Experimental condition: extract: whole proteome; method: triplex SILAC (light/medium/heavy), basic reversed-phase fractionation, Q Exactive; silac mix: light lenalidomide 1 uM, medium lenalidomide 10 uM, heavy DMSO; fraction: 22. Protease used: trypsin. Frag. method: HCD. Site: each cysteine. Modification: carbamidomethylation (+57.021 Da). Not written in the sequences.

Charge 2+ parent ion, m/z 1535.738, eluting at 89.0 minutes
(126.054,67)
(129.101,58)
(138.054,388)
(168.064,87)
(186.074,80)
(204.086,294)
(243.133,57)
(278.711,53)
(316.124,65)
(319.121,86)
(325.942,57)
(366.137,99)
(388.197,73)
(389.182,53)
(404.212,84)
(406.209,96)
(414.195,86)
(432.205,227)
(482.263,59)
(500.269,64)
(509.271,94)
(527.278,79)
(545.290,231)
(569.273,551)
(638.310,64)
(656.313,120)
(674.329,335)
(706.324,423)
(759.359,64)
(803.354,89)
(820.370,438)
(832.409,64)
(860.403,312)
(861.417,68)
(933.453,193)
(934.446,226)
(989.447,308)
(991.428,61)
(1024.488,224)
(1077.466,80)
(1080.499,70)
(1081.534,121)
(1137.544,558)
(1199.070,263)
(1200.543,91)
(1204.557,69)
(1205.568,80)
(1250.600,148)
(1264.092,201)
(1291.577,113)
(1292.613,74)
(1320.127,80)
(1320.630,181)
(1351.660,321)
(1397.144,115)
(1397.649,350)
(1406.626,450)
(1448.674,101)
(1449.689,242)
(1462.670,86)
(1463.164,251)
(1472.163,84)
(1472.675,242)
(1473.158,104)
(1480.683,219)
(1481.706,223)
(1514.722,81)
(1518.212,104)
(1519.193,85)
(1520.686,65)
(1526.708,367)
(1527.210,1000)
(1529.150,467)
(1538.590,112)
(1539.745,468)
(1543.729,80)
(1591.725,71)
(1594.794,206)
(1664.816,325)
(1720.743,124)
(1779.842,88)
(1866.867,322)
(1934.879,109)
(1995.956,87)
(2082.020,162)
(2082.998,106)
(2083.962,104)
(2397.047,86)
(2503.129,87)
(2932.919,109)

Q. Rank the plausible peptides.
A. SSSGLLEWESKSDALETLGFLNHYQMK
Confidence: 0.99

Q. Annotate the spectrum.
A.
1527.21	p-NH3++
1137.54	y9
569.27	y4
1406.63	b13
820.37	y6
706.32	y5
1526.71	p-H2O++
1397.65	b25++ isotope
674.33	b7
1664.82	y14
1866.87	y16
1351.66	y11
860.40	b8
989.45	b9
1199.07	y20++
1463.16	b26++ isotope
545.29	b6
432.21	b5
1480.68	y12
933.45	y7
1320.63	y22++ isotope
2082.02	y18
1250.60	y10
656.31	b7-H2O
1397.14	b25++
1291.58	b12
1448.67	y25++
406.21	y3
803.35	y6-NH3
1779.84	y15
414.20	b5-H2O
1462.67	b26++
319.12	b4
404.21	a5
1205.57	b11 isotope
1320.13	y22++
527.28	b6-H2O
388.20	y3-H2O
1080.50	y8
1204.56	b11
316.12	internal EW
832.41	a8
129.10	y1-H2O
243.13	internal LE
389.18	y3-NH3